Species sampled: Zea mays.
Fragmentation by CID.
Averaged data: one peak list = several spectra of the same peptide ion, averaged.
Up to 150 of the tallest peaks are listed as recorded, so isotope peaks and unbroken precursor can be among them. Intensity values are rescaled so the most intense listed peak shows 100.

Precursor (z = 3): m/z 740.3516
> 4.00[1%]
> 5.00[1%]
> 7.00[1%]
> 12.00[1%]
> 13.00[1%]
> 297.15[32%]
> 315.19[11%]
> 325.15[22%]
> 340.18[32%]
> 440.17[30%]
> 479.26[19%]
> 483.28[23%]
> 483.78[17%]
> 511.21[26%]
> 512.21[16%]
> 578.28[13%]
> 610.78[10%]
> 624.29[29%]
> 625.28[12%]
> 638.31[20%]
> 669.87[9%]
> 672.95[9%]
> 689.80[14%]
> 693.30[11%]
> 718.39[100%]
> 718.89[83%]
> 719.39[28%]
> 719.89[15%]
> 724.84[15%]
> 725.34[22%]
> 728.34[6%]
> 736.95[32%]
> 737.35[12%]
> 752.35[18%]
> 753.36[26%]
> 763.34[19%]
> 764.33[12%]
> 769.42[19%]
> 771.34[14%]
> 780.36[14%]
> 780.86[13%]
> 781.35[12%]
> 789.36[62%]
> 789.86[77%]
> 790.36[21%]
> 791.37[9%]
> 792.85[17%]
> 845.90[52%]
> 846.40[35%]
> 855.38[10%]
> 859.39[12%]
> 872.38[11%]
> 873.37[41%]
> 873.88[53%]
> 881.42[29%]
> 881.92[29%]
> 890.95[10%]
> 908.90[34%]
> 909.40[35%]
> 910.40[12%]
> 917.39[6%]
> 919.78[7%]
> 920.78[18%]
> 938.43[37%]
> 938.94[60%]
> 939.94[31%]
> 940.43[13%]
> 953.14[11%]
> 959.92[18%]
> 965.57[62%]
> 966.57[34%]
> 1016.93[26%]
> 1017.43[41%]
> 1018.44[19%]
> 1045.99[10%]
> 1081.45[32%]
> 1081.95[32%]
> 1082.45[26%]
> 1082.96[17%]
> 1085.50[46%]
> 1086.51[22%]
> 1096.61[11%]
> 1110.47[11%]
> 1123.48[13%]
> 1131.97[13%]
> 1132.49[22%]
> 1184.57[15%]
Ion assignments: 789.86 is y(13)(2+)+i; 789.36 is y(13)(2+); 938.94 is y(16)(2+); 845.90 is y(14)(2+); 1085.50 is y(9); 1017.43 is b(10)-H2O; 938.43 is y(8); 846.40 is y(14)(2+)+i; 440.17 is b(5)-H2O; 624.29 is b(7)-H2O; 881.42 is y(15)(2+); 881.92 is y(15)(2+)+i; 511.21 is b(6)-H2O; 1086.51 is y(9)+i; 725.34 is y(12)(2+)+i; 325.15 is b(4)-H2O; 790.36 is y(13)(2+)+2i; 638.31 is y(6); 1018.44 is b(10)-H2O+i; 752.35 is y(7); 512.21 is b(6)-H2O+i; 1184.57 is y(10); 724.84 is y(12)(2+); 780.36 is y(13)-H2O(2+); 771.34 is b(8); 780.86 is y(13)-H2O(2+)+i; 781.35 is y(13)-H2O(2+)+2i; 315.19 is y(3); 872.38 is b(9)
Best hit: EGGVDAIETYVFWNGHEPAK (99%)
Mods: none | Matched intensity: 40% | Order not shown by the fragments: E1-V4, G15-E17, P18-K20